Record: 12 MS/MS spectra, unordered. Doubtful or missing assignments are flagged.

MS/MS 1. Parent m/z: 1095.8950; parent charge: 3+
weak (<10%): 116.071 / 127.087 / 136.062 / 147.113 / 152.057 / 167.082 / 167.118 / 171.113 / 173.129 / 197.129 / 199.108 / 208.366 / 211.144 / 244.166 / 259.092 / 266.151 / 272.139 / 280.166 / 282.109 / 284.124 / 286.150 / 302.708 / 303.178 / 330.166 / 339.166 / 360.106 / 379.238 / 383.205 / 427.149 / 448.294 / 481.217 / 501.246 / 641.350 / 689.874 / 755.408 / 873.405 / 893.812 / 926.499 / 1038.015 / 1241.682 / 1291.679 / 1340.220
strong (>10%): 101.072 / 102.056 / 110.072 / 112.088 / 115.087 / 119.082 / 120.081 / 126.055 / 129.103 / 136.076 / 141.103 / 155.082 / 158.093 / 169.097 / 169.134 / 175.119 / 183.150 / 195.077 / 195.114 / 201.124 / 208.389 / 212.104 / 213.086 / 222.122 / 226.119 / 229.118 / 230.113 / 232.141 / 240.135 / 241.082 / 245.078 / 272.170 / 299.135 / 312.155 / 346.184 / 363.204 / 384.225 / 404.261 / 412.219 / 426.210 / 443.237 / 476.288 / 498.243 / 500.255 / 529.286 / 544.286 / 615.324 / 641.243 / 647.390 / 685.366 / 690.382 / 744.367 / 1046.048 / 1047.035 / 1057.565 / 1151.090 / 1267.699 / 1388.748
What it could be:
1. TQS[Phospho]LPPPALPQLVAEQHMPIPPTDKDTKR, probability 90%
Fragment ions: y1 (175.119) | y3 (404.261) | y5 (647.390) | y9 (1057.565) | y9(2+) (529.286) | y11 (1267.699) | y23(2+) (1291.679) | y24(2+) (1340.220) | y25(2+) (1388.748) | b2 (230.113) | y1-NH3 (158.093) | b2-H2O (212.104) | b2-NH3 (213.086) | b3-H3PO4 (299.135) | b4-H3PO4 (412.219) | PPA internal (266.151) | PPPA internal (363.204) | PPPAL internal (476.288) | immonium Q (101.072) | immonium E (102.056) | immonium H (110.072) | immonium R-NH3 (112.088)

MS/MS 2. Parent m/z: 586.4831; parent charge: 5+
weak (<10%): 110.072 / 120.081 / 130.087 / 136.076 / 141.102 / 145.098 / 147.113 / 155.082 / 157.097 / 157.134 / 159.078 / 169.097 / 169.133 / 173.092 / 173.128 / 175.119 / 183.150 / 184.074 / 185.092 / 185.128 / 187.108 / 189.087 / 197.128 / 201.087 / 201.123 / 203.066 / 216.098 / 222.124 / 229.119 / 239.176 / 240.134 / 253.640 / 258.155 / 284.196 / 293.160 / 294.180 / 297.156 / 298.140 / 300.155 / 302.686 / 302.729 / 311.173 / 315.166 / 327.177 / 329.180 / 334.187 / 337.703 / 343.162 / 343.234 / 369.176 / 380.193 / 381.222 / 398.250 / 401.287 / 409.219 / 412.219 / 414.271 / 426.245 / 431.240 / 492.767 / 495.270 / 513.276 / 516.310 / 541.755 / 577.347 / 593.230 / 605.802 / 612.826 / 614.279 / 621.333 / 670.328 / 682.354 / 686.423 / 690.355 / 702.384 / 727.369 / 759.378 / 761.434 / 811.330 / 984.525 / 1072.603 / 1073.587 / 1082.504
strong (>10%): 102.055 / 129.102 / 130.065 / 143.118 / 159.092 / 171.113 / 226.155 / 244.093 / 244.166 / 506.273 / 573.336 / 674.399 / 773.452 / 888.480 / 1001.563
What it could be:
1. RTS[Phospho]VSAESLKPVTDNSDNWSPPVHPK, probability 45%
2. RTSVSAESLKPVTDNS[Phospho]DNWSPPVHPK, probability 10%
3. RTSVS[Phospho]AESLKPVTDNSDNWSPPVHPK, probability 10%
4. RTSVSAESLKPVT[Phospho]DNSDNWSPPVHPK, probability 5%
5. anything else, probability 30%
These differ only in where the modification sits.
Fragment ions, assuming the first: y1 (147.113) | y2 (244.166) | y3 (381.222) | y5 (577.347) | y6 (674.399) | y6(2+) (337.703) | y7 (761.434) | b2 (258.155) | b7 (811.330) | y1-H2O (129.102) | y1-NH3 (130.087) | y2-H2O (226.155) | b3-H3PO4 (327.177) | b4-H3PO4 (426.245) | b5-H3PO4 (513.276) | PPV internal (294.180) | PVH internal (334.187) | PPVH internal (431.240) | PVTDNS internal (614.279) | immonium E (102.055) | immonium H (110.072) | immonium W (159.092)

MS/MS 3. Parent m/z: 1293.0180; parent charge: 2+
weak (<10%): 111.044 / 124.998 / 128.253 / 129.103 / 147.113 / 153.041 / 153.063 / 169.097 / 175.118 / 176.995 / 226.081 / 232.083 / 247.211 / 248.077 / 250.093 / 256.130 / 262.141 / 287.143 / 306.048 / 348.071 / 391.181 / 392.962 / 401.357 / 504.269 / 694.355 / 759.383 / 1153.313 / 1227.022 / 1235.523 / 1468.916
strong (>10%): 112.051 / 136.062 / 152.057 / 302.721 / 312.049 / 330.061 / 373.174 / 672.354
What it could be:
1. QNGGDKEGSGDENGS[Phospho]DQASPAIEDK, probability 50%
2. QNGGDKEGS[Phospho]GDENGSDQASPAIEDK, probability 20%
3. QNGGDKEGSGDENGSDQAS[Phospho]PAIEDK, probability 15%
These differ only in where the modification sits.
Fragment ions, assuming the first: y1 (147.113) | y2 (262.141) | y3 (391.181) | y4 (504.269) | y6 (672.354) | y7 (759.383) | y1-H2O (129.103) | y3-H2O (373.174) | b2-NH3 (226.081)

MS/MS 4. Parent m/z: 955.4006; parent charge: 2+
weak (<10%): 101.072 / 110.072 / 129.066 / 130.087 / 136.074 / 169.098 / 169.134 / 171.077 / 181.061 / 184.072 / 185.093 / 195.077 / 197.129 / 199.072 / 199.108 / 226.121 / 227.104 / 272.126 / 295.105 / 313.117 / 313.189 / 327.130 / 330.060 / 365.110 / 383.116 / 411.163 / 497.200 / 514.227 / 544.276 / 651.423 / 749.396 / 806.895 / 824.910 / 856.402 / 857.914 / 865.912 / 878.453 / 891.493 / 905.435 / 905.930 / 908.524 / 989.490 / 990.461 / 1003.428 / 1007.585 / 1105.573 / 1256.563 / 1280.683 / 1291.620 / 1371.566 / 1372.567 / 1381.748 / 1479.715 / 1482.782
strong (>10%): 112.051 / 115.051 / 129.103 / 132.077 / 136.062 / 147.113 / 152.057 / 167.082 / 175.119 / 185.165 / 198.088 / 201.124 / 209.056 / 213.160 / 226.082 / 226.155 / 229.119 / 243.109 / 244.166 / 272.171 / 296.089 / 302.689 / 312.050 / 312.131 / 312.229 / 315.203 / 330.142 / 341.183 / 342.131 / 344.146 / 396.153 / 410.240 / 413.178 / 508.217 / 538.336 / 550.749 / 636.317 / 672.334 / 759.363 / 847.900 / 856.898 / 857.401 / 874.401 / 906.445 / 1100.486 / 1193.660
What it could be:
1. VLVEDSS[Phospho]PEDSGANDAPK, probability 60%
2. VLVEDS[Phospho]SPEDSGANDAPK, probability 30%
These differ only in where the modification sits.
Fragment ions, assuming the first: y1 (147.113) | y2 (244.166) | y3 (315.203) | y5 (544.276) | y7 (672.334) | y8 (759.363) | y10 (1003.428) | y11 (1100.486) | y11(2+) (550.749) | b2 (213.160) | b3 (312.229) | y1-H2O (129.103) | y1-NH3 (130.087) | y2-H2O (226.155) | y14-H3PO4 (1371.566) | a2 (185.165) | GAN internal (243.109) | SGAN internal (330.142) | PED internal (342.131) | VED internal (344.146) | y14-H3PO4 13C (1372.567)

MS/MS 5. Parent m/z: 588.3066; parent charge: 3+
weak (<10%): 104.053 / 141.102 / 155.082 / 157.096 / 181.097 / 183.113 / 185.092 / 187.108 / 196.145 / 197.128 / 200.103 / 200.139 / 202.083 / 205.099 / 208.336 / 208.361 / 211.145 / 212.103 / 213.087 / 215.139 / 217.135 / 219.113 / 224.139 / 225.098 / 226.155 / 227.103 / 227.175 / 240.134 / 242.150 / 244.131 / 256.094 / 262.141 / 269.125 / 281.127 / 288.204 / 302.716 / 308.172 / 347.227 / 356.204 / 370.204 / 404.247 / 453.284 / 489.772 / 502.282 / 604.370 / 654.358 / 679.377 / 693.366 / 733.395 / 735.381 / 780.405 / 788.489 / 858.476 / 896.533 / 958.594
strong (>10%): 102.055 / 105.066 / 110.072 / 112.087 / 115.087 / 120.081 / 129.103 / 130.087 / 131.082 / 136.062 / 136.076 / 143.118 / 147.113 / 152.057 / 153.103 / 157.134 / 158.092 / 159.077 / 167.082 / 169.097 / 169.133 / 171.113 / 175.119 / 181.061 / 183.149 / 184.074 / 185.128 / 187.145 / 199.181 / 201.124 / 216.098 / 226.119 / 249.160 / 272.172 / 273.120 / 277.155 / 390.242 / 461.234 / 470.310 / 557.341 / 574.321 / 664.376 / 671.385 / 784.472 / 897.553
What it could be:
1. KSAAGLLS[Phospho]PNGLLGAADK, probability 90%
Fragment ions: y1 (147.113) | y2 (262.141) | y5 (461.234) | y6 (574.321) | y9 (858.476) | y1-H2O (129.103) | y1-NH3 (130.087) | y2-H2O (244.131) | b9-H3PO4(2+) (404.247) | b11-H3PO4(2+) (489.772)

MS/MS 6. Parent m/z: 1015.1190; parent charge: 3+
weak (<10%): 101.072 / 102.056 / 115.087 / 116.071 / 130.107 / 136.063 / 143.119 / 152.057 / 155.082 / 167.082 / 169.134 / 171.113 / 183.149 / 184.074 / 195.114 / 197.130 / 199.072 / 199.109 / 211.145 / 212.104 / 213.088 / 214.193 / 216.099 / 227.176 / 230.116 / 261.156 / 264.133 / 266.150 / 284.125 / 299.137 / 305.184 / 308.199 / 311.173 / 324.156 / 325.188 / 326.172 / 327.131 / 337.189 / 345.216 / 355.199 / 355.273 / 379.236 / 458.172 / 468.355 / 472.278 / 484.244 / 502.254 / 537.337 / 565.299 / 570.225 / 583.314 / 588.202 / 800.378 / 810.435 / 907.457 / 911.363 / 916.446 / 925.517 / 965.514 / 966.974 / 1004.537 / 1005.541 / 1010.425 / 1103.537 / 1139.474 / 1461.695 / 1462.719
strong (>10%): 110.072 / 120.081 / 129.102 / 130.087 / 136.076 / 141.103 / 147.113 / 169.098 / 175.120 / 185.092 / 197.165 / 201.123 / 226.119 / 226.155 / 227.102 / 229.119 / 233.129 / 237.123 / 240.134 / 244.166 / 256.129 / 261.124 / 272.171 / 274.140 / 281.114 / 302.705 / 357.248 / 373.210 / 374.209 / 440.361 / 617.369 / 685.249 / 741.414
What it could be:
1. TTAVVEPPEMDDPEVEYDS[Phospho]EIPYIPK, probability 60%
2. TTAVVEPPEMDDPEVEY[Phospho]DSEIPYIPK, probability 30%
These differ only in where the modification sits.
Fragment ions, assuming the first: y1 (147.113) | y2 (244.166) | y3 (357.248) | y5 (617.369) | b3 (274.140) | b4 (373.210) | b5 (472.278) | y1-H2O (129.102) | y1-NH3 (130.087) | y2-H2O (226.155) | b2-H2O (185.092) | b3-H2O (256.129) | b4-H2O (355.199) | b6-H2O (583.314) | a4 (345.216) | EPP internal (324.156) | VEP internal (326.172) | IPY internal (374.209) | PPEMD internal (570.225) | PEMDD internal (588.202) | PPEMDD internal (685.249) | immonium E (102.056) | immonium Y (136.076) | y1-H2O 13C (130.107)

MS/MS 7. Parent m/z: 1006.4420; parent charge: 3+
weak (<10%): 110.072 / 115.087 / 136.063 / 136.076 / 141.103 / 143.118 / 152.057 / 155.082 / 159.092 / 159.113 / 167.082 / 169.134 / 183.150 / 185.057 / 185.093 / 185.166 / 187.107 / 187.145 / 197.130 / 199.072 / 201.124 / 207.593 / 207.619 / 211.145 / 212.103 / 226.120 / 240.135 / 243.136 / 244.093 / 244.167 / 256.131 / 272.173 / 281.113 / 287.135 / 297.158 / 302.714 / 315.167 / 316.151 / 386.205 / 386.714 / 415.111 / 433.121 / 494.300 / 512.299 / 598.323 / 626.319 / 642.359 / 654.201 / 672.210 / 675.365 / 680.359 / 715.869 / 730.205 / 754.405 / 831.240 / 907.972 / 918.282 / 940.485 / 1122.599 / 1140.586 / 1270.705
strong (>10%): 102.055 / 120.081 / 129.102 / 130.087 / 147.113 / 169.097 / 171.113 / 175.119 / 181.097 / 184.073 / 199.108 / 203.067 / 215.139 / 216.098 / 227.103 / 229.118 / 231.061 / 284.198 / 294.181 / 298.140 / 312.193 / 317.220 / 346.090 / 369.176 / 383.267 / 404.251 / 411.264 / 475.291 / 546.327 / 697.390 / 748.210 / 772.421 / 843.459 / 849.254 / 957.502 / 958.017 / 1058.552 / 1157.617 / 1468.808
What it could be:
1. DDDSDS[Phospho]MTSSSVELPTIVTNAPEAASGLK, probability 35%
2. DDDSDSMTSSS[Phospho]VELPTIVTNAPEAASGLK, probability 15%
3. DDDSDSMTS[Phospho]SSVELPTIVTNAPEAASGLK, probability 15%
4. DDDSDSMTSS[Phospho]SVELPTIVTNAPEAASGLK, probability 15%
5. anything else, probability 20%
These differ only in where the modification sits.
Fragment ions, assuming the first: y1 (147.113) | y3 (317.220) | y3(2+) (159.113) | y4 (404.251) | y5 (475.291) | y6 (546.327) | y7 (675.365) | y8 (772.421) | y8(2+) (386.714) | y9 (843.459) | y10 (957.502) | y11 (1058.552) | y12 (1157.617) | y13 (1270.705) | y15 (1468.808) | b2 (231.061) | b3 (346.090) | b4 (433.121) | y1-H2O (129.102) | y1-NH3 (130.087) | y8-H2O (754.405) | y10-NH3 (940.485) | y12-NH3 (1140.586) | b4-H2O (415.111) | b7-H3PO4 (748.210) | b8-H3PO4 (849.254) | a2 (203.067) | ASG internal (216.098) | TNA internal (287.135) | LPT-H2O internal (294.181) | VTN-H2O internal (297.158) | APE internal (298.140) | LPT internal (312.193) | VTN internal (315.167) | SVE internal (316.151) | APEA internal (369.176) | VTNA internal (386.205) | PTIV internal (411.264) | immonium E (102.055)

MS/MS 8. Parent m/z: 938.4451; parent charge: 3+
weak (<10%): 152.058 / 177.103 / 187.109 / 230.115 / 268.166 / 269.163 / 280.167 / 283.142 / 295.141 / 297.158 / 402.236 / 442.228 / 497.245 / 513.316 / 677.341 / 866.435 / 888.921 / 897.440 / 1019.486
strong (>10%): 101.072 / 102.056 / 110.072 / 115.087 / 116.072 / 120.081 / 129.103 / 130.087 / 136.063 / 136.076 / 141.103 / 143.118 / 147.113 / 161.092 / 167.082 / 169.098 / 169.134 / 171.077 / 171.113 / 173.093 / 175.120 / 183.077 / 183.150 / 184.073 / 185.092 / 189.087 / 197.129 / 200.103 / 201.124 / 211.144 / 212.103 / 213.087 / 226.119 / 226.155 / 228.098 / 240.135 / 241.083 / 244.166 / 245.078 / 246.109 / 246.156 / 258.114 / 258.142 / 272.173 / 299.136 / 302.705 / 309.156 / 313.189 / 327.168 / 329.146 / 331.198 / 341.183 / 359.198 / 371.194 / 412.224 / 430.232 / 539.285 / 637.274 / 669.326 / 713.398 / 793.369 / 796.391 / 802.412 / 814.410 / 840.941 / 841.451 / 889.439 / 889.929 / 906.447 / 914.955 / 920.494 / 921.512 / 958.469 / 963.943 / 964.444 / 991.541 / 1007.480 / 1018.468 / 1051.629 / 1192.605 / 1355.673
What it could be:
1. TSGIAQEISPQTFYSNAPQRPES[Phospho]PK, probability 98%
Fragment ions: y1 (147.113) | y2 (244.166) | y6 (793.369) | y8 (1018.468) | y16(2+) (963.943) | b2 (189.087) | b3 (246.109) | b4 (359.198) | b5 (430.232) | y1-H2O (129.103) | y1-NH3 (130.087) | y2-H2O (226.155) | y3-H3PO4 (313.189) | y4-H3PO4 (442.228) | y5-H3PO4 (539.285) | y8-H3PO4 (920.494) | y9-H3PO4 (991.541) | y11-H3PO4 (1192.605) | y12-H3PO4 (1355.673) | y15-H3PO4(2+) (866.435) | y16-H3PO4(2+) (914.955) | y17-H3PO4(2+) (958.469) | b2-H2O (171.077) | b3-H2O (228.098) | b4-H2O (341.183) | b5-H2O (412.224) | b7-H2O (669.326) | a2 (161.092) | a4 (331.198) | a5 (402.236) | NAP internal (283.142) | APQ internal (297.158) | PQT-H2O internal (309.156) | PQT internal (327.168) | AQE internal (329.146) | QEI internal (371.194) | immonium Q (101.072) | immonium E (102.056) | immonium F (120.081) | immonium Y (136.076) | y16(2+) 13C (964.444)

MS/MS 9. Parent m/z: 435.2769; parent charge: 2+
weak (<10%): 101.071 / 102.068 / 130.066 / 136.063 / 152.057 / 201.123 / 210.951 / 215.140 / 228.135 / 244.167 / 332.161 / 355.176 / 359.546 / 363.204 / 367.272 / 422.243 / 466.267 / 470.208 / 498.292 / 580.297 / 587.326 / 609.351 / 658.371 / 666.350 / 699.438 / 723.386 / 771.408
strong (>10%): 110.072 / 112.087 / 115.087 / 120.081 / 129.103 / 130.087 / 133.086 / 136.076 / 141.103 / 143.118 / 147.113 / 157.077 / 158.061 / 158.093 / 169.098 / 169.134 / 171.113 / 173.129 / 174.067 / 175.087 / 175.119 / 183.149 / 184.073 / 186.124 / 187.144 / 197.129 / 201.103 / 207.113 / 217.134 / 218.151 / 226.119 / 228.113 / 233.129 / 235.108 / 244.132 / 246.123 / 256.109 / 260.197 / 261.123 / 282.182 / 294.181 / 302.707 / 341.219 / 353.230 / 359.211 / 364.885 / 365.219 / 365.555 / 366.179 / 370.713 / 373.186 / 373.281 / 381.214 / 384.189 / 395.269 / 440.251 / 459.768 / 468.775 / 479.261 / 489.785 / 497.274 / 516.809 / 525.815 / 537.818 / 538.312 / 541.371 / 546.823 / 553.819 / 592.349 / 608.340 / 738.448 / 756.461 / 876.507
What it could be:
1. IGGTPALLK, probability 99%
Fragment ions: y1 (147.113) | y2 (260.197) | y3 (373.281) | y5 (541.371) | y7 (699.438) | y8 (756.461) | b2 (171.113) | b3 (228.135) | b6 (497.274) | y1-H2O (129.103) | y1-NH3 (130.087) | y7-H2O(2+) (341.219) | y8-H2O (738.448) | b6-H2O (479.261) | b7-H2O (592.349) | a2 (143.118) | PAL internal (282.182)

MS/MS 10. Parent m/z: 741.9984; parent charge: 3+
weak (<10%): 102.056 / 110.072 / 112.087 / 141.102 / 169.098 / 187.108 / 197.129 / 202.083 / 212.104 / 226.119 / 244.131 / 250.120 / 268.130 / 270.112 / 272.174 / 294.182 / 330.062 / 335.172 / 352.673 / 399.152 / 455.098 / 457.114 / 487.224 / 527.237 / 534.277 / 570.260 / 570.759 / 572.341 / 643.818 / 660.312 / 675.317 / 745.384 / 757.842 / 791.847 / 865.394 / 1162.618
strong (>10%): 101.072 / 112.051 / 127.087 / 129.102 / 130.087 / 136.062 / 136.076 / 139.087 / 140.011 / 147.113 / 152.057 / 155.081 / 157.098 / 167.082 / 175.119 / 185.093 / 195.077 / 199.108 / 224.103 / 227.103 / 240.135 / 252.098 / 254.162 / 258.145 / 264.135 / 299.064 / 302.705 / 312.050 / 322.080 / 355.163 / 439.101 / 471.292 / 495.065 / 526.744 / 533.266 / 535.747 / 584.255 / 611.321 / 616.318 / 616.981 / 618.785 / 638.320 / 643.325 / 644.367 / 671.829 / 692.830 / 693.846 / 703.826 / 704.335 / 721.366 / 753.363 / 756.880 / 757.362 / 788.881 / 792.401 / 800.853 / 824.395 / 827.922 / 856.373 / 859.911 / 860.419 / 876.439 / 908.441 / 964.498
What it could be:
1. GSS[Phospho]PPAAAVGGSSAM[Oxidation]GSSRPPSGR, probability 65%
2. GS[Phospho]SPPAAAVGGSSAM[Oxidation]GSSRPPSGR, probability 25%
These differ only in where the modification sits.
Fragment ions, assuming the first: y1 (175.119) | y14(2+) (675.317) | y15(2+) (703.826) | y16(2+) (753.363) | y17(2+) (788.881) | y18(2+) (824.395) | y19(2+) (859.911) | y20(2+) (908.441) | b19(2+) (856.373) | y15-CH4SO(2+) (671.829) | y16-CH4SO(2+) (721.366) | y17-CH4SO(2+) (756.880) | y18-CH4SO(2+) (792.401) | y19-CH4SO(2+) (827.922) | y20-CH4SO(2+) (876.439) | immonium R-NH3 (112.087) | y19(2+) 13C (860.419)

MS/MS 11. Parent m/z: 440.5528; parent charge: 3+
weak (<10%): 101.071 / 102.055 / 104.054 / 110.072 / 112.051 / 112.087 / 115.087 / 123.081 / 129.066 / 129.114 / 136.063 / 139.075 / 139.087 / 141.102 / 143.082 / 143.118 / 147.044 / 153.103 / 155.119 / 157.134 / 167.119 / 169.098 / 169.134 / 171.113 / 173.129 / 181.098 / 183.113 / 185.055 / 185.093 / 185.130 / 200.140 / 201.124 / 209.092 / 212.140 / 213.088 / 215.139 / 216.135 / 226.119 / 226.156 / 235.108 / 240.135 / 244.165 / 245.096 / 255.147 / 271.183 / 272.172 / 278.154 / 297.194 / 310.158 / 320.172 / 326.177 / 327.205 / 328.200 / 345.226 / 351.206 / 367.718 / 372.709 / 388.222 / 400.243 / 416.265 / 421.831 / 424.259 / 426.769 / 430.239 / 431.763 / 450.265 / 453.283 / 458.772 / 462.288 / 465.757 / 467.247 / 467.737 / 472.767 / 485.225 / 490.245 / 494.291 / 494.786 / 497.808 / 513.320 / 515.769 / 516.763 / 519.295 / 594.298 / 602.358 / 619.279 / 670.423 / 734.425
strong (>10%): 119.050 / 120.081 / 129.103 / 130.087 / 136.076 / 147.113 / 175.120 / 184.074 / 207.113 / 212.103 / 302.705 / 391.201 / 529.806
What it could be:
1. YAAS[Phospho]ISKKPM[Oxidation]K, probability 95%
Fragment ions: y1 (147.113) | y3 (391.201) | y4 (519.295) | y6 (734.425) | y6(2+) (367.718) | y7(2+) (424.259) | b2 (235.108) | y1-H2O (129.103) | y1-NH3 (130.087) | y3-CH4SO (327.205) | y6-CH4SO (670.423) | y8-H3PO4(2+) (458.772) | y9-H3PO4(2+) (494.291) | y10-H3PO4(2+) (529.806) | a2 (207.113) | a3 (278.154) | immonium M (104.054) | immonium Y (136.076)

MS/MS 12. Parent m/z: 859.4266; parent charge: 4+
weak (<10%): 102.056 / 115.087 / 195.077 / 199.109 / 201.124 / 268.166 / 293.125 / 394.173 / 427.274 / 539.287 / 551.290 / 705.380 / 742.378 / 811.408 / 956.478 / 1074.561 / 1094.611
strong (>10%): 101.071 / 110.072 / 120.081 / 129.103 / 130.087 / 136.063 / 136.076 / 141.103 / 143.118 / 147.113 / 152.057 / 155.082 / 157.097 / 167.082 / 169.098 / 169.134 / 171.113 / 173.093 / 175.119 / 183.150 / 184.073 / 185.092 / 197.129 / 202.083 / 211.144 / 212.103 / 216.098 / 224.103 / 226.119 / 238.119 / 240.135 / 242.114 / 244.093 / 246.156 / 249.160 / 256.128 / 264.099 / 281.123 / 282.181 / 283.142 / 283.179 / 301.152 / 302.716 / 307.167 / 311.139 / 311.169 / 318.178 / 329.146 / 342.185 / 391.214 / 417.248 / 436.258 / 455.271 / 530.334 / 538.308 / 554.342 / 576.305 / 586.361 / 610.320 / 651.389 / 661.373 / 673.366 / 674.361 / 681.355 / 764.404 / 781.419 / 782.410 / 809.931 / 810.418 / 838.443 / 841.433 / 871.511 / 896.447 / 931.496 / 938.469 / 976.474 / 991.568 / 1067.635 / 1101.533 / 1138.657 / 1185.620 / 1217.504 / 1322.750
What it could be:
1. VKESTSS[Phospho]PSAYPGSSPLAATNPSAPVPIMLVGNK, probability 30%
2. VKESTSSPSAY[Phospho]PGSSPLAATNPSAPVPIMLVGNK, probability 20%
3. VKESTS[Phospho]SPSAYPGSSPLAATNPSAPVPIMLVGNK, probability 10%
4. VKES[Phospho]TSSPSAYPGSSPLAATNPSAPVPIMLVGNK, probability 10%
5. anything else, probability 30%
These differ only in where the modification sits.
Fragment ions, assuming the first: y1 (147.113) | y3 (318.178) | y4 (417.248) | y5 (530.334) | y6 (661.373) | y8 (871.511) | y8(2+) (436.258) | y10 (1067.635) | y11 (1138.657) | y13 (1322.750) | b11 (1217.504) | y1-H2O (129.103) | y1-NH3 (130.087) | y3-NH3 (301.152) | b2-NH3 (211.144) | b10-H3PO4 (956.478) | PGS-H2O internal (224.103) | PSA-H2O internal (238.119) | PGS internal (242.114) | PSA internal (256.128) | APV internal (268.166) | PLA internal (282.181) | PGSS internal (329.146) | PIM internal (342.185) | PIML internal (455.271) | PVPIM internal (538.308) | PGSSPL internal (539.287) | PIMLV internal (554.342) | PVPIML internal (651.389) | immonium E (102.056) | immonium Y (136.076)

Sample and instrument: The material is from Neurospora crassa. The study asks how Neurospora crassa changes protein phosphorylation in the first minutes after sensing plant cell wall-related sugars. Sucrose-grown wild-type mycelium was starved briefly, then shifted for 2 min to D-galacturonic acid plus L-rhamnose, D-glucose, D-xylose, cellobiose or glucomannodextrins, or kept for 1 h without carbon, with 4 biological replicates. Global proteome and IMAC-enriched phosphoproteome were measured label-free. Proteins were digested with trypsin. Measured on Q Exactive.